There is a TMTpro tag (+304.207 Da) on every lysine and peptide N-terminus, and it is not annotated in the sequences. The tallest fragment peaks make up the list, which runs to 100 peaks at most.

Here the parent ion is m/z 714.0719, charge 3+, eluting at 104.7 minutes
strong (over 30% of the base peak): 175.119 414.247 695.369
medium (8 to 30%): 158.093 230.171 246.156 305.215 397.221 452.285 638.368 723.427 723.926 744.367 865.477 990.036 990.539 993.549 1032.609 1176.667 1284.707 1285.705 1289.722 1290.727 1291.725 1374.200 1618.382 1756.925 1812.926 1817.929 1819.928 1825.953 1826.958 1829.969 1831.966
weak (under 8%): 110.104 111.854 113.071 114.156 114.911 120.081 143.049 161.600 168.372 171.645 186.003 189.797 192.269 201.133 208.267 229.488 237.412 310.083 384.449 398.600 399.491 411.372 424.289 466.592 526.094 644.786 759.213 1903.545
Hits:
1) FQDLGVKNSEPAAR (confidence 99%)
Mods: only the fixed ones | Molecular formula: C82[13C]14H156N22[15N]4O28 | Theoretical neutral mass: 2139.1933 Da | Mass error: +0.2 ppm | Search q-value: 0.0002 | From protein: Septin-9 (Septin9, Q80UG5) | Species: Mus musculus
Ion assignments:
F immonium: 120.081
y1-NH3: 158.093
y1: 175.119
y2: 246.156
intact tag: 305.215
y4-NH3: 397.221
y4: 414.247
a1: 424.289
b1: 452.285
y9++: 638.368
b3: 695.369
y11++: 723.427
y11++ iso1: 723.926
y7: 744.367
b5: 865.477
y8: 1176.667

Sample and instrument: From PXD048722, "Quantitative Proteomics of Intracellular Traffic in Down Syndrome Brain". Sample origin: Mus musculus. Recorded for this sample: strain: Ts65Dn x B6C3F1 offspring; material: cerebral cortex synaptic fraction; extract: Triton-insoluble synaptic fraction. Proteolytic enzyme: trypsin. The experiment used Orbitrap Fusion as its mass spectrometer.